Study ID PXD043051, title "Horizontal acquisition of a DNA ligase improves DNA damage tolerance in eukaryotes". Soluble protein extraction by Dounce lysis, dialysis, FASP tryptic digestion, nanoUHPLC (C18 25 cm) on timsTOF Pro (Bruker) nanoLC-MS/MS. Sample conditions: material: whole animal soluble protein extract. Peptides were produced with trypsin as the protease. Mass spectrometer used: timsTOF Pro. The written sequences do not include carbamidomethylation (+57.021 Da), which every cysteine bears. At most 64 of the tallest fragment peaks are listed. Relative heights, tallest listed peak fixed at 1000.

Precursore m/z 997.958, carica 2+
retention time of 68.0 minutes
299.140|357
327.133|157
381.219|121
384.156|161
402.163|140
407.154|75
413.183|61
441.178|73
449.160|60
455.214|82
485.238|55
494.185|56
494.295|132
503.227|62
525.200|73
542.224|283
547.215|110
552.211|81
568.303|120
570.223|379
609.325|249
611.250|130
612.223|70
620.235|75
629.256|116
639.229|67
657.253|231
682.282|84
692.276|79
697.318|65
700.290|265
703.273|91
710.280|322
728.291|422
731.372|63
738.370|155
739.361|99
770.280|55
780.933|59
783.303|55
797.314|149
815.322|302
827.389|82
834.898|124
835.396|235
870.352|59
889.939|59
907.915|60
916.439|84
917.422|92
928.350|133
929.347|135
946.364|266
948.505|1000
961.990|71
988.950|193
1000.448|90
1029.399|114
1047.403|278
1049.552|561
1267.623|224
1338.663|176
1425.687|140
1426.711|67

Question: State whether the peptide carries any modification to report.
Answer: No reportable modification.

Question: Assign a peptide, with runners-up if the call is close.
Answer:
- YYGGESASMTPLEDLYAK - 0.99

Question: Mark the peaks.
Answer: 299.140 a2, 327.133 b2, 381.219 y3, 384.156 b3, 407.154 internal-YGGE, 413.183 a4, 441.178 b4, 455.214 internal-PLED, 494.295 y4, 542.224 a5, 552.211 b5-18, 568.303 internal-PLEDL, 570.223 b5, 609.325 y5, 629.256 a6, 657.253 b6, 700.290 a7, 710.280 b7-18, 728.291 b7, 738.370 y6, 797.314 b8-18, 815.322 b8, 834.898 y16^2, 835.396 y16^2 iso1, 907.915 y17-17^2, 928.350 b9-18, 929.347 b9-18 iso1, 946.364 b9, 948.505 y8, 988.950 parent-18^2, 1029.399 b10-18, 1047.403 b10, 1049.552 y9, 1267.623 y11, 1338.663 y12, 1425.687 y13